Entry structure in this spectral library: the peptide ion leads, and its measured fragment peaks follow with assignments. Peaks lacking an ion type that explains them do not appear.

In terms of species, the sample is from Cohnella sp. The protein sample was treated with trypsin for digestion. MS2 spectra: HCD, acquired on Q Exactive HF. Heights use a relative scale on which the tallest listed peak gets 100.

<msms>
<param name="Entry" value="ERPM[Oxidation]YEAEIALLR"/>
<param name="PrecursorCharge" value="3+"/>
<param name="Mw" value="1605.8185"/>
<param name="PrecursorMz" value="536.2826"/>
<mz_array>102.056 136.076 158.093 175.120 192.102 271.177 288.204 401.289 411.677 472.327 512.221 530.237 585.409 665.310 675.293 693.305 714.452 785.487 822.344 893.376 1022.421</mz_array>
<intensity_array>51 100 8 52 14 8 19 33 10 98 15 23 57 10 8 18 36 44 26 17 34</intensity_array>
<assignment>"a1" "imm Y" "y1-NH3" "y1" "b3^2" "y2-NH3" "y2" "y3" "b6^2" "y4" "b4-H2O" "b4" "y5" "a5" "b5-H2O" "b5" "y6" "y7" "b6" "b7" "b8"</assignment>
</msms>
Probability: 99%

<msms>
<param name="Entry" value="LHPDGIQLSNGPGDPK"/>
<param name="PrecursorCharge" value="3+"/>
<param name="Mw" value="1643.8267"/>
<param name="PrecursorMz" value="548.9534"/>
<mz_array>101.072 110.072 129.103 130.087 147.113 226.155 244.166 251.151 270.109 327.131 381.201 383.193 511.251 513.268 520.255 570.288 633.341 684.334 754.339 761.396 771.372 867.417 874.485 884.460</mz_array>
<intensity_array>31 21 57 20 41 14 100 41 21 16 16 9 13 19 20 24 35 23 11 52 28 13 7 9</intensity_array>
<assignment>"imm Q" "imm H" "y1-H2O" "y1-NH3" "y1" "y2-H2O" "y2" "b2" "int(PDG)" "int(GPGD)" "b7^2" "int(PDGI)" "int(PDGIQ)" "y5" "b5" "y6" "b6" "y7" "y8-NH3" "b7" "y8" "y9-NH3" "b8" "y9"</assignment>
</msms>
Probability: 99%